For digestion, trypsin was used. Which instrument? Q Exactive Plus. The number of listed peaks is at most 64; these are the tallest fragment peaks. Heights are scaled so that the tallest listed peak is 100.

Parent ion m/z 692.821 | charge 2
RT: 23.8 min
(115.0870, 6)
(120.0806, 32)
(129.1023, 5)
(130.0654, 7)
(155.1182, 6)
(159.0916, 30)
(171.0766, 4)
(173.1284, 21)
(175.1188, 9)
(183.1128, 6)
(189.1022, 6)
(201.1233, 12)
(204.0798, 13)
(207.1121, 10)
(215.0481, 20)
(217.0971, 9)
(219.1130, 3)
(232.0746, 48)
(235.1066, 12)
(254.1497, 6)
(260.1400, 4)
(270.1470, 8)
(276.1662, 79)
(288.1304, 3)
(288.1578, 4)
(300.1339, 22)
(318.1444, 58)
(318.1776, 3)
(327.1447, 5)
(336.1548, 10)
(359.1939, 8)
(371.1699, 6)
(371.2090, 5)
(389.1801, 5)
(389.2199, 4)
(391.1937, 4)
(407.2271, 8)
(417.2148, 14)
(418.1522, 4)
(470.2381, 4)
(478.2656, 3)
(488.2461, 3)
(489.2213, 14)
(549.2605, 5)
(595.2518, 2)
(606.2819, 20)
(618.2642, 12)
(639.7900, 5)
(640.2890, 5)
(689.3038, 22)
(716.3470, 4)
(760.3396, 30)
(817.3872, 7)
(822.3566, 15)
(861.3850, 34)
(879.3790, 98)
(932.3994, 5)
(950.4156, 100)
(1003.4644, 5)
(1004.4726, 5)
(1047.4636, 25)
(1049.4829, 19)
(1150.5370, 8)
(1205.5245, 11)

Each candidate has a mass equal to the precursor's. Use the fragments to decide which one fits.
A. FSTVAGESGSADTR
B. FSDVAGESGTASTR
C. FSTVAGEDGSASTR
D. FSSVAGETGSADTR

The peptide is FSTVAGESGSADTR (A). b and y ions with a match: 12 for A, 4 for B, 9 for C and 7 for D.

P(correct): 99%
Peak labels: 950.4156 y10+ | 879.3790 y9+ | 276.1662 y2+ | 318.1444 b3-H2O+ | 120.0806 imm F | 173.1284 int. TV-CO | 606.2819 y6+ | 1049.4829 y11+ | 822.3566 y8+ | 417.2148 b4-H2O+ | 201.1233 int. TV | 235.1066 b2+ | 336.1548 b3+ | 207.1121 a2+ | 175.1188 y1+ | 217.0971 b2-H2O+ | 359.1939 int. STVA | 1150.5370 y12+ | 183.1128 int. TV-H2O | 932.3994 y10-H2O+ | 549.2605 y5+ | 391.1937 y3+ | 488.2461 b5-H2O+